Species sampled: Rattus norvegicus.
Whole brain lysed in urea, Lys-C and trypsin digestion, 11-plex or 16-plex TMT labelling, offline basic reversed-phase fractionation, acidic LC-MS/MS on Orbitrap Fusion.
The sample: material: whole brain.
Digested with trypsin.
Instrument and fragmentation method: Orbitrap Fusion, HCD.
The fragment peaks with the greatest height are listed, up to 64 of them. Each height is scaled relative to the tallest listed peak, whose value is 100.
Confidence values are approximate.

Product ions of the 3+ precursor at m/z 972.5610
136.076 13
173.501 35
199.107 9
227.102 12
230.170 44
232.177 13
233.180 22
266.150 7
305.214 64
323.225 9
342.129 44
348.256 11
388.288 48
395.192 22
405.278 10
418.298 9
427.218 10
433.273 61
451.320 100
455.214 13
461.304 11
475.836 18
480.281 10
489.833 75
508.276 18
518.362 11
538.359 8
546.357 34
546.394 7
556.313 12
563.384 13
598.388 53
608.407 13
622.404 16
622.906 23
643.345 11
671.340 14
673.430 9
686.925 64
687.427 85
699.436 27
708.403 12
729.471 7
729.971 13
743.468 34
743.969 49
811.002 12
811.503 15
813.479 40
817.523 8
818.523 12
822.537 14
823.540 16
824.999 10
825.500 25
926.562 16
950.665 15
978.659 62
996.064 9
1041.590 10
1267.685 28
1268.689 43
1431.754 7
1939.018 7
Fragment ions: y(1) at 451.320, y(2) at 598.388, y(3) at 699.436, y(4) at 813.479, y(5) at 926.562, y(6) at 1041.590, y(8) at 1267.685, b(1) at 433.273, b(2) at 546.357, b(3) at 978.659, b(3)++ at 489.833, b(4)++ at 538.359, b(6)++ at 622.404, b(7)++ at 686.925, b(8)++ at 743.468, b(9)++ at 824.999, a(1) at 405.278, a(2) at 518.362, a(3) at 950.665, PE-CO internal at 199.107, PE internal at 227.102, PPA internal at 266.150, PED internal at 342.129, PPAE internal at 395.192, PEDI internal at 455.214, PPAEL internal at 508.276, LK(+304.21) internal at 546.394, PPAELY internal at 671.340, Y immonium at 136.076, tag ion at 305.214, b(6)++ 13C at 622.906, b(7)++ 13C at 687.427, b(8)++ 13C at 743.969, y(8) 13C at 1268.689
Suggested sequence: (+304.21)-QLK(+304.21)PPAELYPEDINTFK(+304.21)
Confidence: secure, 99%
Chemical formula: C117[13C]21H218N24[15N]6O37 | Calculated mass: 2914.6626 Da | Error: -0.5 ppm | Share of listed intensity explained: 71% | Backbone bonds with an ion: 14 of 16 | Taxon: Rattus norvegicus | Residues whose order the peaks leave open: P5-A6, P10-E11